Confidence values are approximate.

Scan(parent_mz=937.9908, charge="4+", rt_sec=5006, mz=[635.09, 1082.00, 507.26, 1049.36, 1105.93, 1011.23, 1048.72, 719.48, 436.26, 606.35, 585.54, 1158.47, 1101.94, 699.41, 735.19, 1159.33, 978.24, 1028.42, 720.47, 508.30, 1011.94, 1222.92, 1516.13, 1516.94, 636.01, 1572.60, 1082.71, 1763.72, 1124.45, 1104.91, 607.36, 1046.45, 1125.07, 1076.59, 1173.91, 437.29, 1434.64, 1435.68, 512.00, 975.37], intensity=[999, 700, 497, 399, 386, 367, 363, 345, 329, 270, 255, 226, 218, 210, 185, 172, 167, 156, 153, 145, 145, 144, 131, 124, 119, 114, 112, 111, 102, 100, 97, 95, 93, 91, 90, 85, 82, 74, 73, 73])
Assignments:
436.26	y4
507.26	y5 +A
606.35	y6 +V
719.48	y7 +L
1434.64	y13
512.00	b4^2
585.54	b5^2 +F
635.09	b6^2 +V
1028.42	b13^2
1101.94	b14^2 +F
1222.92	b16^2 +IE
1516.13	b21^2
1572.60	b22^2 +L
1158.47	b15^2 or y11-H2O
437.29	y4+i
508.30	y5+i
607.36	y6+i
720.47	y7+i
1435.68	y13+i
Rank 1: (+304.21)-K(+304.21)ITAFVP(+15.99)NDGC(+57.02)LNFIEENDEVLVAGFGR [outside chance]
Neutral mass: 3747.934 Da

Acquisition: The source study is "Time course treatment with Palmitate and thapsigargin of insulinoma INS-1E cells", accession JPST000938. The biological source of the sample is Rattus rattus. The sample: material: INS-1E insulinoma cells; strain: INS-1E. Digestion: trypsin. Recorded with CID fragmentation (instrument: LTQ Orbitrap Velos). The fragment scans are low resolution (about ±0.5 m/z).